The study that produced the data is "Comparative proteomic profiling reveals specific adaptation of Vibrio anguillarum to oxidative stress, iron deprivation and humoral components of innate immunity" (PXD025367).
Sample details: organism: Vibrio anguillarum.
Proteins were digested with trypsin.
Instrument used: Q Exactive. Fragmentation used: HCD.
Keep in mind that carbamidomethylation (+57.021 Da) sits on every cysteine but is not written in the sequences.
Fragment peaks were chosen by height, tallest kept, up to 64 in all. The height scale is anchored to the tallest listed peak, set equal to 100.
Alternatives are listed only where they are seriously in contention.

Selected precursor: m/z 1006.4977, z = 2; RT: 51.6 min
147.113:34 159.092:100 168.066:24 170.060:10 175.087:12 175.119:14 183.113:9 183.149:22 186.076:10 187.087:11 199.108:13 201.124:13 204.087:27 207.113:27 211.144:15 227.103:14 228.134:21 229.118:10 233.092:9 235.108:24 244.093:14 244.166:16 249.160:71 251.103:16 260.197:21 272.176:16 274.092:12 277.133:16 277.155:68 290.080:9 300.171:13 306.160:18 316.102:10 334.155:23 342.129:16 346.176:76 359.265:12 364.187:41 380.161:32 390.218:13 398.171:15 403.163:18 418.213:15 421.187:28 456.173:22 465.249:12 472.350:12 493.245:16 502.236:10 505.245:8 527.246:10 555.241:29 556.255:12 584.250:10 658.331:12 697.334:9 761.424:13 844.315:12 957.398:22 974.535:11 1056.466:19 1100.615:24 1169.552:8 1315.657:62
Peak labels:
- 147.113: y1
- 260.197: y2
- 359.265: y3
- 472.350: y4
- 761.424: y6
- 974.535: y8
- 1315.657: y11
- 658.331: y11++
- 277.155: b2
- 364.187: b3
- 697.334: b5
- 346.176: b3-H2O
- 493.245: b4-H2O
- 249.160: a2
- 199.108: int PE-CO
- 207.113: int SF-CO
- 227.103: int PE
- 233.092: int YS-H2O
- 235.108: int SF
- 251.103: int YS
- 290.080: int CE
- 306.160: int FW-CO
- 334.155: int FW
- 342.129: int PED
- 380.161: int YSF-H2O
- 398.171: int YSF
- 403.163: int CEL
- 421.187: int SFW
- 456.173: int PEDN
- 502.236: int VCEL
- 555.241: int PEDNV
- 584.250: int YSFW
- 159.092: immonium W
Peptide matches: {"IYSFWPEDNVCELVIK": 0.99}
Chemical formula: C94H138N20O27S
Theoretical neutral mass: 2010.9761 Da
Backbone bonds with an ion: 9 of 15
Measured neutral mass: 2010.981 Da
Residues the ladder does not order: I1-Y2, F4-W5, P6-D8, N9-V10, C11-E12